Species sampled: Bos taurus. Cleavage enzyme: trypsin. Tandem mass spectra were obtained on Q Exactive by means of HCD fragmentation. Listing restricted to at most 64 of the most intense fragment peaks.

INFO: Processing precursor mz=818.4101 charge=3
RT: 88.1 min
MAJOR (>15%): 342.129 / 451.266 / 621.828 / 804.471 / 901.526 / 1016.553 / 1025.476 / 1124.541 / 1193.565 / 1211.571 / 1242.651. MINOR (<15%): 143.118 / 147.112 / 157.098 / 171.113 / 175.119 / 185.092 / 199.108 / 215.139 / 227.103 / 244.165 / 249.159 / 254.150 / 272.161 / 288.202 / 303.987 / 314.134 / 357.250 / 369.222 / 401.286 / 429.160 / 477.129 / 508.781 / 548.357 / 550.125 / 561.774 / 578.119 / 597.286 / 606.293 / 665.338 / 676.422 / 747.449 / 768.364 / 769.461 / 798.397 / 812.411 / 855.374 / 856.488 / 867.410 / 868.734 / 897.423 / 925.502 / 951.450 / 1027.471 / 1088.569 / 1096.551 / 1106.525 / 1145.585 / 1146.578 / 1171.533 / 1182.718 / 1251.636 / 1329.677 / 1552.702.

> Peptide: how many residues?
Peptide length = 22 residues.

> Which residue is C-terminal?
Arginine, symbol R.

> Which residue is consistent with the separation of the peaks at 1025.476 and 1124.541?
Between the peaks lies a gap of 99.065, matching valine (V), for which the residue mass is 99.068.

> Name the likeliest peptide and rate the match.
GLTMLDHEQVSPEDPGAQFLIR
P(correct): 99%
Other candidates: none

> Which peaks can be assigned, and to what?
y8 901.53 | internal PED 342.13 | y8 2+ 451.27 | y11 2+ 621.83 | y11 1242.65 | b11 1211.57 | b10 1124.54 | b9 1025.48 | b11-H2O 1193.57 | y9 1016.55 | y7 804.47 | internal SPED 429.16 | internal PE 227.10 | y1 175.12 | y4 548.36 | a2 143.12 | y5 676.42 | b14 1552.70 | b8 897.42 | internal PE-CO 199.11 | y12 2+ 665.34 | b3 272.16 | internal SP 185.09 | y12 1329.68 | y9 2+ 508.78 | b7 768.36 | a3 244.17 | y10 1145.59 | internal SPE 314.13 | y6 747.45 | y2 288.20 | a10 1096.55 | y3 401.29 | prec-H2O 3+ 812.41 | b2 171.11 | b11 2+ 606.29 | internal SP-CO 157.10 | b10-H2O 1106.53 | b11-H2O 2+ 597.29 | internal LT 215.14 | b3-H2O 254.15